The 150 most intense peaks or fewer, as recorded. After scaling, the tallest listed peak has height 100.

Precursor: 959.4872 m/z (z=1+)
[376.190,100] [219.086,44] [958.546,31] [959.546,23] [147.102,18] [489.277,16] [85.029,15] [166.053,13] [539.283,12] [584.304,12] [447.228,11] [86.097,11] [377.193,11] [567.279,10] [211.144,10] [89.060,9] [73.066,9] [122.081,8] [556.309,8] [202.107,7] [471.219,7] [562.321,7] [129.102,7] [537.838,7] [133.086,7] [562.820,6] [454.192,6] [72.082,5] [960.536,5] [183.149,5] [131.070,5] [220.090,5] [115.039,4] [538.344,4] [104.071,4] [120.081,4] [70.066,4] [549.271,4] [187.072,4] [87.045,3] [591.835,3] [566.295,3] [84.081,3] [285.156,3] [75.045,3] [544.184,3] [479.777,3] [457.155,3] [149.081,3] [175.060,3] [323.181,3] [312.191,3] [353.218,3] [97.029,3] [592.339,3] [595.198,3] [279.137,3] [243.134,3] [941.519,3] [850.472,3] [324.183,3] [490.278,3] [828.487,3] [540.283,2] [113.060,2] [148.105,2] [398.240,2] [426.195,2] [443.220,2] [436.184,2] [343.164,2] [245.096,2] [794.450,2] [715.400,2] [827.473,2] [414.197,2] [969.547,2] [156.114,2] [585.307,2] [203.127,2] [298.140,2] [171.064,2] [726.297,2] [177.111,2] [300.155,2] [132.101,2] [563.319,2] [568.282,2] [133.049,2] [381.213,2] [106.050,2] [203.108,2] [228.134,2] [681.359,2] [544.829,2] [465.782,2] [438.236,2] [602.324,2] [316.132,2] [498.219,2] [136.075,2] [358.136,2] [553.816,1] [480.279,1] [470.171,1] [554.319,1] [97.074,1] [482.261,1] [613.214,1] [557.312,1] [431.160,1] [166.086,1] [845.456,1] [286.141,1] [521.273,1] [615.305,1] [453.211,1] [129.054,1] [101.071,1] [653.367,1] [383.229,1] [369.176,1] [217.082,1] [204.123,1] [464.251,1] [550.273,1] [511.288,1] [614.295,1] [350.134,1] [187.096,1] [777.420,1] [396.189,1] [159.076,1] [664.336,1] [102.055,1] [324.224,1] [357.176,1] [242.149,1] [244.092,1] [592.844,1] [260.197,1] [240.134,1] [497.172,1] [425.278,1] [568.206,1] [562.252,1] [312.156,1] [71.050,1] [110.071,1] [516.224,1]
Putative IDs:
  GEGNILPIM[+15.9949] | 0.99
Modified residues: oxidation on M9
Precursor mass error: +0.6 ppm
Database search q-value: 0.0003
From protein: Peroxisomal biogenesis factor 19 (PEX19, P40855)
Organism: Homo sapiens
Neutral mass: 958.480 Da
Order not shown by the fragments: G1-E2
Fragment matches: y1 +M[+15.9949] 166.053, y2 +I 279.137, y3 +P 376.190, y4 +L 489.277, b2 +GE 187.072, b3 +G 244.092, b4 +N 358.136, b5 +I 471.219, b6 +L 584.304, b7 +P 681.359, b8 +I 794.450, y3-CH4SO 312.191, y4-CH4SO 425.278, b5-H2O 453.211, b5-NH3 454.192, b6-H2O 566.295, b6-NH3 567.279, b7-NH3 664.336, b8-NH3 777.420, a2 159.076, a6 556.309, a7 653.367, internal GNI 285.156, internal GNIL 398.240, internal EGNI 414.197, Imm-P 70.066, Imm-L/I 86.097, Imm-E 102.055, y3 isotope 377.193, y4 isotope 490.278, a6 isotope 557.312, b6-NH3 isotope 568.282, b6 isotope 585.307

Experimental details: Material from Homo sapiens was analysed. The sample: strain: HMy2.C1R transfected with HLA-B*40:02; material: B lymphoblastoid cells; extract: HLA class I-bound peptides (W6/32 immunoaffinity, acid elution). No protease digestion was performed before the peptides were measured. For these measurements the instrument was Q Exactive and fragmentation was done by HCD.